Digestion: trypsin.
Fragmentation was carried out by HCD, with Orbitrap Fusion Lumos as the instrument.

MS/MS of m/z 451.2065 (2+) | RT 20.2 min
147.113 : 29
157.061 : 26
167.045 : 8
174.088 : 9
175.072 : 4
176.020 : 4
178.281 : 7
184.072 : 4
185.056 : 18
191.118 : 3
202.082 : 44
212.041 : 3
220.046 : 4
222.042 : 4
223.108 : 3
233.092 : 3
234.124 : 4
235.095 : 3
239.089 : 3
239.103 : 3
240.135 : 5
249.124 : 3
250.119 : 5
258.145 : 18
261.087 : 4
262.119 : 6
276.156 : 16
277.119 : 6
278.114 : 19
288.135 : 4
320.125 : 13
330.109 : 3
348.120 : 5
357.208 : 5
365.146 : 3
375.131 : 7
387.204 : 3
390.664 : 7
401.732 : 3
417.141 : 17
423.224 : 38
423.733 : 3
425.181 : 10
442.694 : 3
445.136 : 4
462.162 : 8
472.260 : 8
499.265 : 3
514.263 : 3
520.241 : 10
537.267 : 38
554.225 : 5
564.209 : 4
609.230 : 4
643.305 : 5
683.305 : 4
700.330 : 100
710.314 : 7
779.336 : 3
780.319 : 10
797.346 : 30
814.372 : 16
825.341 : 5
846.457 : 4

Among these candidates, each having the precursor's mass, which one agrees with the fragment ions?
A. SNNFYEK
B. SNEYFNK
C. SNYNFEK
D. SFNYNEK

C
Totals of matched b and y ions: 5 for A, 4 for B, 8 for C and 3 for D.

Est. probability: 0.99
Assigned peaks:
147.113 → y1
276.156 → y2
423.224 → y3
537.267 → y4
700.330 → y5
814.372 → y6
202.082 → b2
365.146 → b3
258.145 → y2-H2O
520.241 → y4-NH3
683.305 → y5-NH3
797.346 → y6-NH3
184.072 → b2-H2O
185.056 → b2-NH3
348.120 → b3-NH3
462.162 → b4-NH3
609.230 → b5-NH3
174.088 → a2
442.694 → precursor-NH3(2+)
234.124 → int NF-CO
249.124 → int FE-CO
250.119 → int NY-CO
262.119 → int NF
277.119 → int FE
278.114 → int NY
425.181 → int YNF
554.225 → int YNFE